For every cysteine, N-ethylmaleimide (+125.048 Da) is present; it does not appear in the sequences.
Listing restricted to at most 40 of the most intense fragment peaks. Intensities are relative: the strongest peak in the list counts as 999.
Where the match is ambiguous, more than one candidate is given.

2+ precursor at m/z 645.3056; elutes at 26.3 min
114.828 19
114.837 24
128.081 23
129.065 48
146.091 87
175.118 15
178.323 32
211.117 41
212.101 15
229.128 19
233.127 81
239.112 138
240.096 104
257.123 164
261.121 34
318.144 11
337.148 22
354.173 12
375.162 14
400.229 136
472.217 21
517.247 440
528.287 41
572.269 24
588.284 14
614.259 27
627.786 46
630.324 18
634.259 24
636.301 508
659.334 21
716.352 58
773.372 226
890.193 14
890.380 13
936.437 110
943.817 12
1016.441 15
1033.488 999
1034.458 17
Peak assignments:
* 129.065 = GA internal
* 175.118 = y1
* 229.128 = a2
* 233.127 = PY-CO internal
* 239.112 = b2-H2O
* 240.096 = b2-NH3
* 257.123 = b2
* 261.121 = PY internal
* 318.144 = PYG internal
* 337.148 = b3-NH3
* 354.173 = b3
* 400.229 = y4
* 517.247 = b4
* 528.287 = y5
* 614.259 = b6-NH3
* 636.301 = prec-H2O++
* 659.334 = y6
* 716.352 = y7
* 773.372 = y8
* 890.380 = b8
* 936.437 = y9
* 1033.488 = y10
Proposed peptide: QQPYGGMQPGAR
How sure: secure, 99%
Other candidates: none found
Modified residues: none | Elemental formula: C54H84N18O17S | Calculated monoisotopic mass: 1288.5983 Da | Intensity explained: 88% | Order not shown by the fragments: P9-A11

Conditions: Organisms in this study: Yarrowia lipolytica and Rhodotorula toruloides. Conditions of this sample: strain: IFO0880; material: cells; method: label-free data-dependent acquisition, Orbitrap Fusion Lumos. The protease used was trypsin. The data were collected using HCD fragmentation.